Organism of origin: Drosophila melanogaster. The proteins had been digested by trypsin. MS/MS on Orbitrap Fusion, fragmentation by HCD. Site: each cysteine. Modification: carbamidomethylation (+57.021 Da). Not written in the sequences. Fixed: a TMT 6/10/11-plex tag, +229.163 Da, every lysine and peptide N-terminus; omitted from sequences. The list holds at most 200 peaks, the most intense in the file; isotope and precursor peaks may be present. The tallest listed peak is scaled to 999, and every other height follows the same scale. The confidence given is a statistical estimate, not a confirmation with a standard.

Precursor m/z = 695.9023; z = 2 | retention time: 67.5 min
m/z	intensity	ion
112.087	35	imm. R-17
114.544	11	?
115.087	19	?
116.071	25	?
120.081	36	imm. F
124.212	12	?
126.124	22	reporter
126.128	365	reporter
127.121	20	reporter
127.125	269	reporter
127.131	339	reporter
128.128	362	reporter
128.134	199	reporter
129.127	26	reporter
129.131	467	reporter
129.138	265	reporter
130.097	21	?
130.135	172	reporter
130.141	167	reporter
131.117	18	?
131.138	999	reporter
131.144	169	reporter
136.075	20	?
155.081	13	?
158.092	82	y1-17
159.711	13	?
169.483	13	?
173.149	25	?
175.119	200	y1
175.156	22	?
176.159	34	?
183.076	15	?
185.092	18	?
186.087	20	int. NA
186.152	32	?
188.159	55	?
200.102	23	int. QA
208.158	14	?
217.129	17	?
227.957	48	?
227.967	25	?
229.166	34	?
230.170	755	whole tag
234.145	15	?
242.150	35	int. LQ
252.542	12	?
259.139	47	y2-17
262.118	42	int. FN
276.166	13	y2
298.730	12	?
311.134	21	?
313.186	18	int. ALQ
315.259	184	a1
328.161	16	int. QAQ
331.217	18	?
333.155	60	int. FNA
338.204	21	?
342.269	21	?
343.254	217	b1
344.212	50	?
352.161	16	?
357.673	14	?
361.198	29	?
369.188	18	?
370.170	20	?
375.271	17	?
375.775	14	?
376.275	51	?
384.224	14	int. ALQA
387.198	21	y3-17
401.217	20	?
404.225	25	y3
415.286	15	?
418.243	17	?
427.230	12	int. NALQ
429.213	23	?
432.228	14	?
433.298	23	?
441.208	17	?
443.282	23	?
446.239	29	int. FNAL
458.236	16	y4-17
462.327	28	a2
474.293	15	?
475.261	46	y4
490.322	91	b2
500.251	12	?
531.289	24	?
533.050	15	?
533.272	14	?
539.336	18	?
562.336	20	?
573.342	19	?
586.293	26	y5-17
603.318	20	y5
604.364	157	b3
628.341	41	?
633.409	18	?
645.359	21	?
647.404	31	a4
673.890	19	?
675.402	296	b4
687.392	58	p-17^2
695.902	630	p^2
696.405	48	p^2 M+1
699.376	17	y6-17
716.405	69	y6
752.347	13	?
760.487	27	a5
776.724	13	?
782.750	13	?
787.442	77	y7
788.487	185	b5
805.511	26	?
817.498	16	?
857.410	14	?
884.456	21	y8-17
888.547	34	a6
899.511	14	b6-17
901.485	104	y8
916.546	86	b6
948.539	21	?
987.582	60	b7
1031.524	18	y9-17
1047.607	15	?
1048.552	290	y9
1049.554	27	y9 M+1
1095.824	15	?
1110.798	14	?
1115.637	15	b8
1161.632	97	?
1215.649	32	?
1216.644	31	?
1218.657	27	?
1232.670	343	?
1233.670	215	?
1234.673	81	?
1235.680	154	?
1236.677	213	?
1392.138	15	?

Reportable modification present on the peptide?
None.

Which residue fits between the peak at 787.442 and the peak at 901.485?
That is a gap of 114.043, so it matches asparagine (N) (residue mass 114.043).

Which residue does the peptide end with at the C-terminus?
Arginine (R).

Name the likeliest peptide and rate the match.
  IFNALQAQTR [very strong, 99%]